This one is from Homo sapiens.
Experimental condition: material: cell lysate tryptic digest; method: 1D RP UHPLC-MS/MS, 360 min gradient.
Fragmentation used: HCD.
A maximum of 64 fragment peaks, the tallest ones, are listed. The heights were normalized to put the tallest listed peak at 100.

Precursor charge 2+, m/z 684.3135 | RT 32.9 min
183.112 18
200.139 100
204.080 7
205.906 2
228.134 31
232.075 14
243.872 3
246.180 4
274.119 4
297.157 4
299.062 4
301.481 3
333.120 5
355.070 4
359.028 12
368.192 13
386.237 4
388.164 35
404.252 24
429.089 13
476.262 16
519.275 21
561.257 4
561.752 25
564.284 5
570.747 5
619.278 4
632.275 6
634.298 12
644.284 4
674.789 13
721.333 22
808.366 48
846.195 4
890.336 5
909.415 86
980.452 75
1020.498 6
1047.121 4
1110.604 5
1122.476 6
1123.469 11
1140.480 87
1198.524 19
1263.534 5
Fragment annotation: 246.18 -> y2; 404.25 -> y4; 519.28 -> y5; 634.30 -> y6; 721.33 -> y7; 808.37 -> y8; 909.42 -> y9; 980.45 -> y10; 1140.48 -> y11; 570.75 -> y11 2+; 228.13 -> b2; 388.16 -> b3; 386.24 -> y4-H2O; 1122.48 -> y11-H2O; 200.14 -> a2; 204.08 -> internal-C(cam)A-CO; 232.08 -> internal-C(cam)A; 274.12 -> internal-LC(cam); 333.12 -> internal-C(cam)AT
Sequence: NLC(cam)ATSSDDGTVK (0.99)
Mods: carbamidomethylation on C3
Share of listed intensity explained: 73%
Protein match: Gem-associated protein 5 (GEMIN5, Q8TEQ6)
Species: Homo sapiens
Precursor neutral mass: 1366.612 Da
Residues whose order the peaks leave open: N1-L2, G10-T11, V12-K13